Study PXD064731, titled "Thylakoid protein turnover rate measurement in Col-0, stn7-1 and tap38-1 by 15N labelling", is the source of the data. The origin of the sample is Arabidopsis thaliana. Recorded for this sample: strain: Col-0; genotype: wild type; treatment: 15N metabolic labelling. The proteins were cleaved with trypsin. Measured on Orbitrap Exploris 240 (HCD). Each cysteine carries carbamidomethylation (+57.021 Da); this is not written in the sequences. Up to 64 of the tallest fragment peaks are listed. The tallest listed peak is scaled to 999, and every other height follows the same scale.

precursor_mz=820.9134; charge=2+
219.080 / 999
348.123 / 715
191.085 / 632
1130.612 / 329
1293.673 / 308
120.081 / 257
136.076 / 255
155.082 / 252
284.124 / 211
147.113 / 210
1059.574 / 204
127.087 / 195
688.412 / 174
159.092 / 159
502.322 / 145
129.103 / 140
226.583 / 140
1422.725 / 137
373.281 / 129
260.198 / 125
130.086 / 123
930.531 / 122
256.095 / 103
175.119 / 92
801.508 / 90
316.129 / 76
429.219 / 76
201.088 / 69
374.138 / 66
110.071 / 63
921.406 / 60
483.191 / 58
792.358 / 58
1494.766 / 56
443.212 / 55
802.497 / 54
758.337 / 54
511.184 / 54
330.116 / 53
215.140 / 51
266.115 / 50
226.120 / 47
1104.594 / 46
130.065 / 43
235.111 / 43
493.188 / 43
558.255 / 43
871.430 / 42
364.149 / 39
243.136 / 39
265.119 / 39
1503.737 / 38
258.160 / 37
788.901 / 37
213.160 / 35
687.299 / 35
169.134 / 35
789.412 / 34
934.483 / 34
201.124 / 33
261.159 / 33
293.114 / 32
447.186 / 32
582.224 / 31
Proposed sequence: M(ox)AEYAEELWELLK
Estimated probability: 0.90
Other possibilities: none close
Modifications: oxidation on M1
Elemental formula: C75H113N15O24S
Calculated mass: 1639.7804 Da
Intensity explained: 73%
Matched peaks:
129.103 → y1-H2O
130.086 → y1-NH3
136.076 → imm Y
147.113 → y1
155.082 → b2-CH4SO
159.092 → imm W
191.085 → a2
201.088 → internal-AE
215.140 → internal-EL-CO
219.080 → b2
243.136 → internal-EL
260.198 → y2
265.119 → internal-EY-CO
284.124 → b3-CH4SO
293.114 → internal-EY
316.129 → internal-WE
330.116 → b3-H2O
348.123 → b3
364.149 → internal-AEY
373.281 → y3
443.212 → internal-AEEL
447.186 → b4-CH4SO
483.191 → a4
502.322 → y4
511.184 → b4
558.255 → internal-EELW
582.224 → b5
788.901 → p-CH4SO(2+)
930.531 → y7
1059.574 → y8
1130.612 → y9
1293.673 → y10
1422.725 → y11